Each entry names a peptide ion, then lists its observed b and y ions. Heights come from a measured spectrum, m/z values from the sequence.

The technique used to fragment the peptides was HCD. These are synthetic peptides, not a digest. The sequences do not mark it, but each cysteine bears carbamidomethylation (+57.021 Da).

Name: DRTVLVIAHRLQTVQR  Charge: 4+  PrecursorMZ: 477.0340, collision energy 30
175.119	5	y1
236.629	1	b4^2+
272.135	1	b2
293.171	2	b5^2+
303.178	1	y2
342.706	3	b6^2+
346.537	8	y8^3+
370.216	10	y9^3+
373.183	3	b3
387.900	1	b10^3+
402.246	2	y3
407.911	16	y10^3+
425.595	1	b11^3+
434.766	1	b8^2+
440.933	4	y11^3+
450.772	6	y7^2+
468.281	2	b12^3+
472.251	27	b4
478.628	1	y12^3+
501.963	1	b13^3+
503.294	2	y4
503.296	2	b9^2+
519.302	42	y8^2+
545.334	2	y14^3+
554.820	100	y9^2+
585.336	44	b5
611.362	71	y10^2+
631.352	1	y5
660.897	17	y11^2+
684.404	31	b6
717.439	2	y12^2+
744.436	1	y6
797.488	3	b7
868.525	1	b8

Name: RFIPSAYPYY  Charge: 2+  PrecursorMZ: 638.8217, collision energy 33
182.081	11	y1
304.177	2	b2
336.695	1	b6^2+
345.145	16	y2
417.261	6	b3
442.197	28	y3
466.753	1	b8^2+
548.285	1	b9^2+
601.346	3	b5
605.261	2	y4
672.383	43	b6
835.446	100	b7
932.499	1	b8
1095.562	9	b9

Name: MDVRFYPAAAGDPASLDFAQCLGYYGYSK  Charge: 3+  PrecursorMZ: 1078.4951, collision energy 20
147.113	11	y1
234.145	48	y2
397.208	14	y3
454.230	76	y4
490.737	5	b8^2+
502.244	4	b4
526.255	11	b9^2+
561.774	11	b10^2+
617.293	68	y5
619.779	13	y10^2+
647.798	17	b12^2+
649.313	5	b5
696.324	16	b13^2+
728.832	11	y12^2+
731.843	16	b14^2+
775.359	23	b15^2+
780.356	33	y6
786.345	7	y13^2+
812.376	57	b6
831.901	10	b16^2+
837.378	100	y7
842.887	5	y14^2+
886.403	11	y15^2+
889.414	35	b17^2+
909.429	4	b7
950.462	43	y8
962.949	43	b18^2+
970.448	82	y17^2+
980.466	19	b8
998.467	34	b19^2+
1051.503	36	b9
1056.473	14	y19^2+
1062.496	26	b20^2+
1091.991	9	y20^2+
1110.492	68	y9
1122.540	35	b10
1142.512	24	b21^2+
1179.562	12	b11
1199.054	20	b22^2+
1211.555	14	y23^2+
1227.564	12	b23^2+
1238.551	54	y10
1294.589	98	b12
1309.096	16	b24^2+
1309.588	70	y11
1390.628	15	b25^2+
1419.139	4	b26^2+
1456.657	32	y12
1462.678	12	b14
1500.670	7	b27^2+
1549.710	8	b15
1571.683	40	y13
1662.794	6	b16
1684.768	14	y14
1771.800	10	y15
1777.821	5	b17
1842.837	3	y16
1924.890	5	b18
1939.890	5	y17

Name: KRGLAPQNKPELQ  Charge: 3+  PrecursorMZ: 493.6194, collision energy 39
147.076	21	y1
228.158	2	b4^2+
260.160	7	y2
263.677	9	b5^2+
285.203	6	b2
312.203	31	b6^2+
342.225	3	b3
376.232	12	b7^2+
433.254	12	b8^2+
455.309	17	b4
477.256	3	y8^2+
486.256	15	y4
497.301	14	b9^2+
526.346	100	b5
545.828	7	b10^2+
569.317	1	y10^2+
610.349	23	b11^2+
614.351	5	y5
623.399	4	b6
666.891	10	b12^2+
728.394	5	y6
751.457	14	b7
856.452	2	y7
865.500	20	b8
953.505	1	y8
993.595	10	b9

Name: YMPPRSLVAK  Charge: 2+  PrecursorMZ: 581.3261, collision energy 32
147.113	12	y1
218.150	11	y2
295.111	8	b2
317.218	1	y3
385.748	1	y7^2+
392.164	1	b3
423.221	1	b7^2+
434.274	100	y8^2+
499.794	8	y9^2+
517.334	1	y5
645.318	1	b5
673.436	1	y6
732.350	1	b6
770.488	10	y7
845.434	2	b7
867.541	64	y8
944.502	7	b8
998.582	2	y9
1015.539	5	b9

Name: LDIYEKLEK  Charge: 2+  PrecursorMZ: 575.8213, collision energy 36
147.113	23	y1
229.118	75	b2
276.155	15	y2
342.202	13	b3
389.239	35	y3
405.224	14	y6^2+
461.766	15	y7^2+
505.266	2	b4
517.334	41	y4
519.279	10	y8^2+
634.308	2	b5
646.377	48	y5
762.403	13	b6
809.440	100	y6
875.487	3	b7
922.524	28	y7
1004.530	1	b8
1037.551	28	y8

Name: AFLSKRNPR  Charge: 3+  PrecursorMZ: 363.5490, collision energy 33
175.119	8	y1
219.113	5	b2
271.662	2	y4^2+
272.172	7	y2
335.709	6	y5^2+
379.225	39	y6^2+
386.215	6	y3
435.767	100	y7^2+
509.301	45	y8^2+
542.316	2	y4
757.443	2	y6

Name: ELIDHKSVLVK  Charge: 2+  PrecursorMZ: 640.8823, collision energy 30
147.113	100	y1
243.134	78	b2
246.181	64	y2
359.265	22	y3
405.763	67	y7^2+
463.277	36	y8^2+
518.295	7	b9^2+
519.819	77	y9^2+
545.366	33	y5
567.830	16	b10^2+
576.361	32	y10^2+
608.304	18	b5
673.461	38	y6
736.399	7	b6
810.520	53	y7
922.499	20	b8
925.547	72	y8
1035.583	33	b9
1038.631	33	y9
1134.652	39	b10

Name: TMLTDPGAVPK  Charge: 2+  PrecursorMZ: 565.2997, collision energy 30
147.113	4	y1
233.095	83	b2
244.166	40	y2
284.676	2	y6^2+
342.190	1	y7^2+
343.234	7	y3
346.180	13	b3
414.271	1	y4
447.227	3	b4
449.256	3	y9^2+
471.293	2	y5
514.776	1	y10^2+
562.254	2	b5
568.345	100	y6
683.372	21	y7
784.420	56	y8
787.365	3	b8
886.434	3	b9
897.504	80	y9
1028.544	2	y10

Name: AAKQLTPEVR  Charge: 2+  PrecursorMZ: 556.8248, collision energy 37
143.081	5	b2
175.119	22	y1
271.176	9	b3
274.187	57	y2
301.169	1	y5^2+
399.235	24	b4
403.230	2	y3
485.788	12	y8^2+
500.283	51	y4
512.319	5	b5
521.306	2	y9^2+
601.330	55	y5
613.367	2	b6
714.414	100	y6
839.462	1	b8
842.473	99	y7
970.568	9	y8
1041.605	1	y9

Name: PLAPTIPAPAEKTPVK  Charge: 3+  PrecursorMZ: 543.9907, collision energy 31
147.113	13	y1
211.144	45	b2
246.181	2	y2
282.181	40	b3
343.234	9	y3
379.234	3	b4
435.258	100	y8^2+
444.282	5	y4
470.777	5	y9^2+
480.282	24	b5
519.303	44	y10^2+
572.377	5	y5
575.845	7	y11^2+
593.366	50	b6
626.369	2	y12^2+
674.895	40	y13^2+
701.419	10	y6
710.414	24	y14^2+
761.456	8	b8
766.956	4	y15^2+
772.456	14	y7
869.509	60	y8
940.546	11	y9
1037.599	65	y10
1150.683	2	y11

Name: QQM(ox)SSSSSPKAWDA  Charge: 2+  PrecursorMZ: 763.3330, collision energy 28
205.082	27	y2
257.124	40	b2
391.161	18	y3
404.160	11	b3
462.198	4	y4
491.192	4	b4
518.241	2	y10^2+
568.256	5	b11^2+
578.224	3	b5
590.293	11	y5
635.274	5	y12^2+
661.296	5	b12^2+
687.346	100	y6
718.809	10	b13^2+
774.378	30	y7
839.320	4	b8
861.410	30	y8
936.373	2	b9
948.442	43	y9
1035.474	34	y10
1064.468	4	b10
1122.506	43	y11
1135.505	7	b11
1269.542	26	y12
1397.600	2	y13

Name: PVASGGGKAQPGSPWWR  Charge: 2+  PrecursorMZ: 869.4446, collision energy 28
175.119	11	y1
197.128	15	b2
268.166	9	b3
355.198	7	b4
361.198	2	y2
469.241	3	b6
526.262	3	b7
644.330	21	y4
654.357	21	b8
692.349	2	y13^2+
725.394	15	b9
731.362	3	y5
735.865	21	y14^2+
771.384	48	y15^2+
788.384	2	y6
820.918	15	y16^2+
853.453	66	b10
885.437	100	y7
1007.527	4	b12
1013.495	26	y8
1084.532	33	y9
1094.559	14	b13
1212.627	6	y10
1269.649	6	y11
1326.670	4	y12
1383.692	11	y13
1470.724	11	y14
1541.761	10	y15